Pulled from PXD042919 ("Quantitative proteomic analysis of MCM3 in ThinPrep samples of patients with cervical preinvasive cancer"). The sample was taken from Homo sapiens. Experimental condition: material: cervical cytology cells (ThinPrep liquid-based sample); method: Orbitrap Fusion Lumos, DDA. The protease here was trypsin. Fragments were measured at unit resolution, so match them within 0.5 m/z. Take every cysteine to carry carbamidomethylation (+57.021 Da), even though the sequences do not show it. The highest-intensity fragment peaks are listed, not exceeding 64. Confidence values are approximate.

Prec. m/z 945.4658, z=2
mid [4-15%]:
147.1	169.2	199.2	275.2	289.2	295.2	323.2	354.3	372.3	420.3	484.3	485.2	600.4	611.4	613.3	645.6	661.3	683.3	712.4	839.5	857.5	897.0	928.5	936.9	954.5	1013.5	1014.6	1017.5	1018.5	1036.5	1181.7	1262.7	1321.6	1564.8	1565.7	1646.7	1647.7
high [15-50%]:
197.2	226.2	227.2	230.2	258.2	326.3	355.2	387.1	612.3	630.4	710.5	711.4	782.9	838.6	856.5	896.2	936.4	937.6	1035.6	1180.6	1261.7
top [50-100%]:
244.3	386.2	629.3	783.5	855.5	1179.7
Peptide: VPEPCQPKVPEPCQPK
Certainty: near certain
Other possibilities: none
Calculated mass: 1888.9175 Da
Mass error: -0.3 ppm
Intensity explained: 62%
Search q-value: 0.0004
Source protein: Cornifin-A (SPRR1A, P35321)
Protein's organism: Homo sapiens
Measured neutral mass: 1888.917 Da
Assignments:
147.1,y1
169.2,a2
197.2,b2
226.2,y2-H2O
227.2,y2-NH3
244.3,y2
326.3,b3
354.3,y3-H2O
355.2,y3-NH3
372.3,y3
611.4,y5-H2O
612.3,y5-NH3
613.3,y5-NH3 isotope
629.3,y5
630.4,y5 isotope
645.6,y11-H2O++
683.3,a6
711.4,b6
712.4,b6 isotope
782.9,y13++
838.6,y14-H2O++ or y7-NH3
855.5,y7
856.5,y7 isotope
896.2,y15++
954.5,y8
1017.5,b9-H2O
1018.5,b9-H2O isotope
1035.6,b9
1036.5,b9 isotope
1179.7,y10
1180.6,y10 isotope
1261.7,b11
1262.7,b11 isotope
1564.8,y13
1565.7,y13 isotope
1646.7,b14
1647.7,b14 isotope